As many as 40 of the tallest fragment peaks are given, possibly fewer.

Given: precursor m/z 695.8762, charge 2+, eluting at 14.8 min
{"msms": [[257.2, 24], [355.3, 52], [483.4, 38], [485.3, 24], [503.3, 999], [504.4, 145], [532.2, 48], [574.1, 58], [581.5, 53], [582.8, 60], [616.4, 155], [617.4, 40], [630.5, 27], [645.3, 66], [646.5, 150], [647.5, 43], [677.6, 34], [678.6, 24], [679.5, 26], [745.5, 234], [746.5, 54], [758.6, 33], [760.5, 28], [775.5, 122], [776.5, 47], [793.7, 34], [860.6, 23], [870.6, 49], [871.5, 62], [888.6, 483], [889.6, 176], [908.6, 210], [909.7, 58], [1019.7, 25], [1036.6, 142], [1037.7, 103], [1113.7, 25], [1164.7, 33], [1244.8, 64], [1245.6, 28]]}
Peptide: LLQQYEIPQMK (0.99)
Modifications: none
Error: +3.8 ppm
Share of listed intensity explained: 90%
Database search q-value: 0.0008
Annotated peaks: 355.3 = b3, 483.4 = b4, 485.3 = y4-H2O, 503.3 = y4, 504.4 = y4 iso1, 582.8 = y9++, 616.4 = y5, 617.4 = y5 iso1, 630.5 = y10-H2O++, 646.5 = b5, 647.5 = b5 iso1, 745.5 = y6, 746.5 = y6 iso1, 758.6 = b6-NH3, 775.5 = b6, 776.5 = b6 iso1, 860.6 = a7, 870.6 = b7-H2O, 871.5 = b7-NH3, 888.6 = b7, 889.6 = b7 iso1, 908.6 = y7, 909.7 = y7 iso1, 1036.6 = y8, 1037.7 = y8 iso1, 1113.7 = b9, 1164.7 = y9, 1244.8 = b10, 1245.6 = b10 iso1

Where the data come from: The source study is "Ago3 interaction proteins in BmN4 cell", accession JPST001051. Biological source: Bombyx mori. Sample conditions: strain: BmN4; material: cell lysate; extract: anti-Ago3 immunoprecipitate. Digestion: trypsin. The peptide ions were fragmented by CID; the mass spectrometer was LTQ Orbitrap Velos. MS2 resolution: low (0.5 m/z tolerance).